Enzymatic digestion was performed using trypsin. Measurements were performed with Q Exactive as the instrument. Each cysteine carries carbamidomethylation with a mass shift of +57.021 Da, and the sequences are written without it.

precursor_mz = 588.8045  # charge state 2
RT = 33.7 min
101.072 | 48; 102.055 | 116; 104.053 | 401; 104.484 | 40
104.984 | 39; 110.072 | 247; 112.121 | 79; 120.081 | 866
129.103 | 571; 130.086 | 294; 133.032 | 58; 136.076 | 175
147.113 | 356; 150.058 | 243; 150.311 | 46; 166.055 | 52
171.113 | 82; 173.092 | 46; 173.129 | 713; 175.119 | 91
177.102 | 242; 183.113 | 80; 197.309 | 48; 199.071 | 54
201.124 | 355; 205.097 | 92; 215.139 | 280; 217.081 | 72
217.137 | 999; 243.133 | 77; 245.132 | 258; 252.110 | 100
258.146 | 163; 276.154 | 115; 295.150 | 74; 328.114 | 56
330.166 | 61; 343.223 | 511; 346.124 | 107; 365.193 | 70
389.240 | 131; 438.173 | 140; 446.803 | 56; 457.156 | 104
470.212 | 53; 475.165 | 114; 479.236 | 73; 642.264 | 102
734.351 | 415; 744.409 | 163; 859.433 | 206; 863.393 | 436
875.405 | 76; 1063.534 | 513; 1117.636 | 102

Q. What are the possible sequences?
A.
#1 ISIESEEIEK, near certain

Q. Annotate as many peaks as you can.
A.
m/z 102.055: imm E
m/z 129.103: y1-H2O
m/z 130.086: y1-NH3
m/z 147.113: y1
m/z 173.129: a2
m/z 183.113: b2-H2O
m/z 201.124: b2
m/z 258.146: y2-H2O
m/z 276.154: y2
m/z 328.114: internal-ESE-H2O
m/z 330.166: internal-SIE
m/z 346.124: internal-ESE
m/z 389.240: y3
m/z 475.165: internal-ESEE
m/z 734.351: y6
m/z 863.393: y7
m/z 1063.534: y9

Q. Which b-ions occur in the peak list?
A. b2.